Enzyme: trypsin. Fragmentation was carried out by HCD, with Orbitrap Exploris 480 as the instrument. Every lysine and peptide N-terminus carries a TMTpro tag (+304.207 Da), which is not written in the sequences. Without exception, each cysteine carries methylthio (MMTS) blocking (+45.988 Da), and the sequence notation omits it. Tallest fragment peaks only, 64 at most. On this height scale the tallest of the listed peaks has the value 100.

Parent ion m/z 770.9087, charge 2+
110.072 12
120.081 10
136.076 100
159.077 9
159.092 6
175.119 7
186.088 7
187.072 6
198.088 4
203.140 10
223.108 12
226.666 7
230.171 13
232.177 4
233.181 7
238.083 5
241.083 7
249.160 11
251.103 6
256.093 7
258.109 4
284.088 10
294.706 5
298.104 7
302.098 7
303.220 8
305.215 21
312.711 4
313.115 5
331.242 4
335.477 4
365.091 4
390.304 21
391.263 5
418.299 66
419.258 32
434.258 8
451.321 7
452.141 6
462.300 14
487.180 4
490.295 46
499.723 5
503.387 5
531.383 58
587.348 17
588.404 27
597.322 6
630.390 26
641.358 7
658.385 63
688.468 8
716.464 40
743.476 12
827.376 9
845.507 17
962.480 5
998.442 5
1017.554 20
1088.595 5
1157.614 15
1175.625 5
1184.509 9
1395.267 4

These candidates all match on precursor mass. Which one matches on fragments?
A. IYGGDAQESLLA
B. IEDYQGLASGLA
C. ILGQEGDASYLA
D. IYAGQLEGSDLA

Choice C, ILGQEGDASYLA.

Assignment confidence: confident, 99%
Peak labels: [(203.140, "y2"), (418.299, "b1"), (531.383, "b2"), (588.404, "b3"), (716.464, "b4"), (845.507, "b5"), (1017.554, "b7"), (1088.595, "b8"), (1175.625, "b9"), (1157.614, "b9-H2O"), (390.304, "a1"), (503.387, "a2"), (688.468, "a4"), (159.077, "internal AS"), (186.088, "internal GQ"), (187.072, "internal EG"), (223.108, "internal SY-CO"), (251.103, "internal SY"), (258.109, "internal QE"), (284.088, "internal EGD-H2O"), (302.098, "internal EGD"), (136.076, "imm(Y)"), (305.215, "cleaved tag")]